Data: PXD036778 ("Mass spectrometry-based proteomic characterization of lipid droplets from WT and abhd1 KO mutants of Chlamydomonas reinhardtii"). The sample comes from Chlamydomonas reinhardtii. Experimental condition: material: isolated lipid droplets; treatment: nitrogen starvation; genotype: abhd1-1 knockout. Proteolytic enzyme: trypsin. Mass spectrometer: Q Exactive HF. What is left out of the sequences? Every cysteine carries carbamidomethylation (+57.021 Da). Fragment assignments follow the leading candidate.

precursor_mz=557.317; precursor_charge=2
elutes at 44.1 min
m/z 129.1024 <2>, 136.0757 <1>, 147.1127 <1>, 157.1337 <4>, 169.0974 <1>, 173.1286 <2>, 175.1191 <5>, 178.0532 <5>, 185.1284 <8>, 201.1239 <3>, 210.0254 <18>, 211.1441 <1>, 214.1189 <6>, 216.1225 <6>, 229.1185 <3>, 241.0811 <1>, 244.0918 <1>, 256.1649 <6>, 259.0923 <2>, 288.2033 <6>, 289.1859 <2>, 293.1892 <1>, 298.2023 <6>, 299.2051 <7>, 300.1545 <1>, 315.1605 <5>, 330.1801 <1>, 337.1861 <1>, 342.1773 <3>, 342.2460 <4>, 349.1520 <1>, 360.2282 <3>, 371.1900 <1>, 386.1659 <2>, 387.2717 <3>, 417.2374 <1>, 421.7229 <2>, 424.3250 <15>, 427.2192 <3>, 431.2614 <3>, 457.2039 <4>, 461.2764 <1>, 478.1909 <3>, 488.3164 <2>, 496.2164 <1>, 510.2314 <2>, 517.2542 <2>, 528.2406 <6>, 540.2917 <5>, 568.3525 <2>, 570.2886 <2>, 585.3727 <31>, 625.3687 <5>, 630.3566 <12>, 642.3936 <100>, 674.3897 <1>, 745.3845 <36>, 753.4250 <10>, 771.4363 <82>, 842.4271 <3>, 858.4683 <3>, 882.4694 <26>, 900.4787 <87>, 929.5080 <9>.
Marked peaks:
147.1127	y(1)
289.1859	y(3)
360.2282	y(4)
431.2614	y(5)
630.3566	y(8)
745.3845	y(9)
858.4683	y(10)
929.5080	y(11)
185.1284	b(2)
256.1649	b(3)
129.1024	y(1)-H2O
201.1239	y(2)-NH3
157.1337	a(2)
Top hit: LAAIDAGAAAAAK (confident)
Chemical formula: C48H84N14O16
Monoisotopic mass: 1112.6190 Da
Backbone bonds with an ion: 8 of 12
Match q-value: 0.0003
Source protein: CAAX prenyl protease (CHLRE_07g356150v5, A0A2K3DLM4)
Residues: 447-459
Species: Chlamydomonas reinhardtii
Observed mass: 1112.619 Da
Order not fixed by the main ion series: L1-A2, A6-A8